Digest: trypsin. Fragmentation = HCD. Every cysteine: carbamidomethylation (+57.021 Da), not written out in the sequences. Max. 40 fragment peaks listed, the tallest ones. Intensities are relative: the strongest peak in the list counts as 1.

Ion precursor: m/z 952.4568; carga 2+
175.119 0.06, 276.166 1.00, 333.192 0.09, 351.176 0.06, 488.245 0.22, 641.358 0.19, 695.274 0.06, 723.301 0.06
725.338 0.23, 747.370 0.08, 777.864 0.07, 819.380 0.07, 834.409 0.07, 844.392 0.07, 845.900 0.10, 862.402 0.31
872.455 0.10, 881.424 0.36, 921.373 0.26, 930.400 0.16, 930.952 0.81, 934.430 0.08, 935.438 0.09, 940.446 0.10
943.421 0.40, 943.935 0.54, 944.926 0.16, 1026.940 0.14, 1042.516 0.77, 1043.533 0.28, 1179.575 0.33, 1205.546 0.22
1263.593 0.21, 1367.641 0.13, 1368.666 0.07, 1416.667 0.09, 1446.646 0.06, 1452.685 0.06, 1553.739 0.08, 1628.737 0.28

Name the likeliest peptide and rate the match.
{"(+43.01)-VAHTCLHPQESLPDTR": "near certain, 99%"}

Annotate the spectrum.
175.119 y1 +R; 276.166 y2 +T; 488.245 y4 +PD; 1042.516 y9; 1179.575 y10 +H; 1452.685 y12 +CL; 1553.739 y13 +T; 845.900 y14^2 +H; 881.424 y15^2 +A; 351.176 b3 +(+43.01)-VAH; 725.338 b6 +TCL; 862.402 b7 +H; 1416.667 b12; 1628.737 b14 +PD; 844.392 b7-18; 943.935 prec-17^2

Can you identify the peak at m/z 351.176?
Identity of m/z 351.176: b3 - the first 3 residues (VAH), charge 1+.

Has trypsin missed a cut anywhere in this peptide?
None present.